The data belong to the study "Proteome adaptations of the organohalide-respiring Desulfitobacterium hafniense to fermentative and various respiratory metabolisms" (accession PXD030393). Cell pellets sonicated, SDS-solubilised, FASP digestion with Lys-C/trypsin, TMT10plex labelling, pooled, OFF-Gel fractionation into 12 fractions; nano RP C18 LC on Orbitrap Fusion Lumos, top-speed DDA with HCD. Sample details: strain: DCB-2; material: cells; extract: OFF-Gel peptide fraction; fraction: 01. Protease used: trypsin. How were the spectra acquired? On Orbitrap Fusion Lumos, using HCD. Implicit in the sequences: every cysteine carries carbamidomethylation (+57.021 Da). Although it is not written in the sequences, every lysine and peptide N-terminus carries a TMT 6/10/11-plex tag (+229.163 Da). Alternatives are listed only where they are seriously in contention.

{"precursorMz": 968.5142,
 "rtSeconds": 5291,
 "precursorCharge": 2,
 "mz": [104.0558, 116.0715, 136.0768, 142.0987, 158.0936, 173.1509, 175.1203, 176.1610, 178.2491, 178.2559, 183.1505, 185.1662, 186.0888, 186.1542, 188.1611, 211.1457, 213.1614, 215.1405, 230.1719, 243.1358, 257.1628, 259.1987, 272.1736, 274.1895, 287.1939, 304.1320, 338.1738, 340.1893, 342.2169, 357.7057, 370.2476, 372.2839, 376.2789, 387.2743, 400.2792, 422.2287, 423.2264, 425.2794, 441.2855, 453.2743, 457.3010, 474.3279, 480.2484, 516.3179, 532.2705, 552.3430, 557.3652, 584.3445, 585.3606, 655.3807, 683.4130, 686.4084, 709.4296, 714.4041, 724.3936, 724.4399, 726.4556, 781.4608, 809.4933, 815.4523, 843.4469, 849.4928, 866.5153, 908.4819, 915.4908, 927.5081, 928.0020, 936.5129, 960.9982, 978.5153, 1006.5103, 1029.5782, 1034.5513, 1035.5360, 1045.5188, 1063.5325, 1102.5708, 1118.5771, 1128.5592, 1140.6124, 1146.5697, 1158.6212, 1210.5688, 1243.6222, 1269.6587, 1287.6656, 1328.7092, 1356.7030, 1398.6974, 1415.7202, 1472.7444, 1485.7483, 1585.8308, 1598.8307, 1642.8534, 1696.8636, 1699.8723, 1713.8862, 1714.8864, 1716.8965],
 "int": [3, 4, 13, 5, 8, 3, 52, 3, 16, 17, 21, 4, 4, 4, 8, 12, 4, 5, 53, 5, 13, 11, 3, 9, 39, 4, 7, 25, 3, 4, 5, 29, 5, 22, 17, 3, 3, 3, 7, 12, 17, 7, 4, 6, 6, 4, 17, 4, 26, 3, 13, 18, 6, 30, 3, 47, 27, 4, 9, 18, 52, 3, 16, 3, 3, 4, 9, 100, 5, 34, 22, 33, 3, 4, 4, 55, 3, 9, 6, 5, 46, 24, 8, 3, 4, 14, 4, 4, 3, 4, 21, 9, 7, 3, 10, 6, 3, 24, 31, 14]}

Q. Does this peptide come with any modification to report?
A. Yes. The peptide carries the following: oxidation on M9.

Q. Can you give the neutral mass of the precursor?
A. From (m/z − 1.00728) × 2 we get 1935.014 Da.

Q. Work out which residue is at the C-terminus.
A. R, arginine.

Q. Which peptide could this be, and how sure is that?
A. GLGQEEYGM(+15.99)PIEIVR
ID confidence: very strong, 99%

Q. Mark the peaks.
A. 936.51 [p-64^2]; 1063.53 [b8]; 230.17 [cleaved tag]; 175.12 [y1]; 843.45 [b6]; 1146.57 [b9-64]; 287.19 [b1]; 978.52 [a7]; 1029.58 [y9-64]; 714.40 [b5]; 372.28 [a2]; 726.46 [y6]; 585.36 [b4]; 340.19 [int. PIE]; 1158.62 [y10-64]; 1006.51 [b7]; 387.27 [y3]; 1472.74 [y13-64]; 815.45 [a6]; 686.41 [a5]; 400.28 [b2]; 457.30 [b3]; 557.37 [a4]; 866.52 [y8-64]; 1287.67 [y11-64]; 257.16 [y2-17]; 136.08 [imm(Y)]; 453.27 [int. PIEI]; 259.20 [a1]; 1485.75 [b12-64]; 809.49 [y7-64]; 274.19 [y2]; 1210.57 [b9]; 158.09 [y1-17]; 1585.83 [y14-64]; 516.32 [y4]; 709.43 [y6-17]; 370.25 [y3-17]; 1045.52 [b8-18]; 1356.70 [b11-64]; 552.34 [int. PIEIV]; 1415.72 [y12-64]; 1035.54 [a8]; 1243.62 [b10-64]; 1598.83 [b13-64]; 104.06 [imm(M)]

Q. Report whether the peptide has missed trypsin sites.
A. None present.

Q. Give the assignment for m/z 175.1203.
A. The ion y1 accounts for m/z 175.1203: the last residue (R), charge 1+.